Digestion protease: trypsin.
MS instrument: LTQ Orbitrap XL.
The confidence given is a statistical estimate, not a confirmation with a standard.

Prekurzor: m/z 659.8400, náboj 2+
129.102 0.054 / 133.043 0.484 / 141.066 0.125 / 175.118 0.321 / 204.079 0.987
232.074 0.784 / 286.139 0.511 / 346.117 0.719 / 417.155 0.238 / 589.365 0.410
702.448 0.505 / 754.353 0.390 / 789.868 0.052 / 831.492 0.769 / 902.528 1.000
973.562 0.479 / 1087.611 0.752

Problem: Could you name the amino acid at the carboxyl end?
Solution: Arginine [R].

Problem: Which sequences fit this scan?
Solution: C[Carbamidomethyl]ANAAELTVLTR (99%)

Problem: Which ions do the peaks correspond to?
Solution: 902.528: y8, 204.079: a2, 232.074: b2, 831.492: y7, 1087.611: y10, 346.117: b3, 702.448: y6, 133.043: a1, 973.562: y9, 589.365: y5, 175.118: y1, 417.155: b4